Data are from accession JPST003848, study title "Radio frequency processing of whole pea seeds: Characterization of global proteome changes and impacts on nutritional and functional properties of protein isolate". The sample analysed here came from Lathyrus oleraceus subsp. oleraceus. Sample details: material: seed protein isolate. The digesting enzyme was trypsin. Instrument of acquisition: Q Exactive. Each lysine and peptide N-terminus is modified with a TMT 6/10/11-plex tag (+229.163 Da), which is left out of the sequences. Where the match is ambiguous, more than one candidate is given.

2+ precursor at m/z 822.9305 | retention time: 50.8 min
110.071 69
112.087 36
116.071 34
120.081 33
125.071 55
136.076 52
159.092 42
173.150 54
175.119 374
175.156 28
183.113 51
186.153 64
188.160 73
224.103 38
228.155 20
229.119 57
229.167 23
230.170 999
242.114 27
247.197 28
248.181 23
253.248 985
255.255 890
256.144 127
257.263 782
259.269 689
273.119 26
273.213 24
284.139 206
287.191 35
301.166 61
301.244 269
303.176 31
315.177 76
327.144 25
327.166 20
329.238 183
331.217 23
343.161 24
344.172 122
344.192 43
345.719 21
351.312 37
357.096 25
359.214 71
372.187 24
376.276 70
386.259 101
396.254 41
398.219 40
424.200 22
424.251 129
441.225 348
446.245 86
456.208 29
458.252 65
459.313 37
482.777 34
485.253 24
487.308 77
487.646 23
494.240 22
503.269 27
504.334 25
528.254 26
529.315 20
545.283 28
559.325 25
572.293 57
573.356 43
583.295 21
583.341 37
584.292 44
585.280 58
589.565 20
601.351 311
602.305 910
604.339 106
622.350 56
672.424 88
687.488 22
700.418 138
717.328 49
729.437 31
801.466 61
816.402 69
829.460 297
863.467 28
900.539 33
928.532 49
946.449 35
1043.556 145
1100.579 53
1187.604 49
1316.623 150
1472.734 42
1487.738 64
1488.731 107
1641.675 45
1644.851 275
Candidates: {"VGTNVEVDGSPWR": "99%"}
Formula: C69[13C]4H114N19[15N]O23 | Precursor error: -0.4 ppm | Explained intensity: 48% | Cleavages seen: 11 of 12 | Protein match: Translation elongation factor P/YeiP central domain-containing protein (KIW84_033927, A0A9D4Y1D4) | Species: Pisum sativum | Observed mass: 1643.846 Da
Fragment assignments: y1 at 175.119, y3 at 458.252, y4 at 545.283, y5 at 602.305, y6 at 717.328, y7 at 816.402, y12 at 1316.623, b1 at 329.238, b2 at 386.259, b3 at 487.308, b4 at 601.351, b5 at 700.418, b6 at 829.460, b7 at 928.532, b8 at 1043.556, b9 at 1100.579, b10 at 1187.604, y2-NH3 at 344.172, y3-NH3 at 441.225, y4-NH3 at 528.254, y5-H2O at 584.292, y5-NH3 at 585.280, b4-H2O at 583.341, a1 at 301.244, a3 at 459.313, a4 at 573.356, a5 at 672.424, a6 at 801.466, a7 at 900.539, precursor at 1644.851, int. GSP-H2O at 224.103, int. GSP at 242.114, int. GTN at 273.119, int. NVE at 343.161, int. GTNV at 372.187, imm. R-NH3 at 112.087, imm. W at 159.092, tag ion at 230.170